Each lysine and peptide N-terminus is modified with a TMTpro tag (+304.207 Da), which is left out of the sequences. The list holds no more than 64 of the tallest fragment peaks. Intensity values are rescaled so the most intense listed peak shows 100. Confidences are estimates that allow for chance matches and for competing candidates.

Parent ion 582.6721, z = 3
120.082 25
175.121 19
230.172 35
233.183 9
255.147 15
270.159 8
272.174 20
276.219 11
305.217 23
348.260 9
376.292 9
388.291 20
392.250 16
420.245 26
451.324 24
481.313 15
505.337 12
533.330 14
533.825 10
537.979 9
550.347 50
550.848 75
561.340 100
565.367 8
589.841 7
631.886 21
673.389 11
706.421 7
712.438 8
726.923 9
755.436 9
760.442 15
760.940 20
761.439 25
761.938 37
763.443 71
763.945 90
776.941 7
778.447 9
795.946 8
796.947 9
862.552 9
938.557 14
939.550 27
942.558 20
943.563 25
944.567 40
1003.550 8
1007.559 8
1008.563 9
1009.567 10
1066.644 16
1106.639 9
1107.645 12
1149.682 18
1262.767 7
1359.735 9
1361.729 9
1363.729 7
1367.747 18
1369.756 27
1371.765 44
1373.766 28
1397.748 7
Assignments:
- y1 +R, 175.121
- y2 +P, 272.174
- y5 +GTK, 862.552
- y7 +GF, 1066.644
- y7(2+), 533.825
- b1 +D, 420.245
- b2 +L, 533.330
- y2-NH3, 255.147
- y8-CH4SO, 1149.682
- y9-CH4SO, 1262.767
- b4-CH4SO, 673.389
- a1, 392.250
- a2, 505.337
- precursor-CH4SO(3+), 561.340
- immonium F, 120.082
- intact tag, 305.217
Putative peptide: DLM(ox)GFGTKPR (confidence 90%)
Calculated mass: 1744.9791 Da
Intensity explained: 26%
Bond coverage: 6 of 9
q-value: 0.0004
Protein match: Serine/threonine-protein kinase mTOR (Mtor, Q9JLN9)
Protein positions: 302-311
Organism: Mus musculus
Observed mass: 1744.994 Da

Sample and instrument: The sample was sourced from Mus musculus. Sample conditions: run type: fraction series; material: neocortex; fraction: basic pH fraction 30. Protein digestion was performed with trypsin. The instrument in this experiment was Orbitrap Exploris 480; ions were fragmented by HCD.